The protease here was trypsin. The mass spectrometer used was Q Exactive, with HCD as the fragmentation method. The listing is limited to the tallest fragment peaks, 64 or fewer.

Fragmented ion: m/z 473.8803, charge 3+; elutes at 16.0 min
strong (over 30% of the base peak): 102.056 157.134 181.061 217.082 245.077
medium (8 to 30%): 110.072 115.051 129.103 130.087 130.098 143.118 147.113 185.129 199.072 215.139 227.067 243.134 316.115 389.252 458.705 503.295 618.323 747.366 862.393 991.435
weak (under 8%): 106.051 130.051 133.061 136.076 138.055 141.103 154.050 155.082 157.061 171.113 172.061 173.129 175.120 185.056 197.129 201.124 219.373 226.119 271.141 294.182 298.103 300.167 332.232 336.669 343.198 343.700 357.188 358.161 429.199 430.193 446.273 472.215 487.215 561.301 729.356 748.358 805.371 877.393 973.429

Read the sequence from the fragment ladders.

A neutral mass of 1418.619 Da follows from the precursor at m/z 473.8803 with charge 3+.

y series, C-terminal residue first, counted from water plus a proton (19.018):
y1 147.113: +128.095 = K
y? 389.252: +242.139 = a gap that could be E + L/I, or K + N
y? 503.295: +114.043 = N
y? 618.323: +115.028 = D
y? 747.366: +129.043 = E
y? 862.393: +115.027 = D
y? 991.435: +129.042 = E
Gap from the last y ion to MH+: 428.19 = a gap (residues unknown)

Stepping through the b ions from the N-terminus, beginning from a proton (1.007):
b2 245.077: +244.070 = a gap that could be D + E, or M(+15.99) + P
b3 316.115: +71.038 = A
b4 429.199: +113.084 = L/I

What the steps support is (244.070 Da)ALEDEDN(242.139 Da)K; they leave the rest open. Read L as L or I.

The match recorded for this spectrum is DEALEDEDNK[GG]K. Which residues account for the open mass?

244.070: DE, 244.070 by calculation
242.139: K[GG], 242.138 by calculation
The peptide's calculated mass is 1418.616 Da.

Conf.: confident
Annotation: {"102.056": "imm. E", "129.103": "y1-H2O", "130.087": "y1-NH3", "147.113": "y1", "157.134": "int AL-CO", "185.129": "int AL", "215.139": "int LE-CO", "217.082": "a2", "227.067": "b2-H2O", "243.134": "int LE", "245.077": "b2", "298.103": "b3-H2O", "316.115": "b3", "357.188": "int NK[GG]", "358.161": "int LED", "389.252": "y2", "429.199": "b4", "472.215": "int DNK[GG]", "487.215": "y7-H2O(2+)", "503.295": "y3", "618.323": "y4", "729.356": "y5-H2O", "747.366": "y5", "862.393": "y6", "973.429": "y7-H2O", "991.435": "y7"}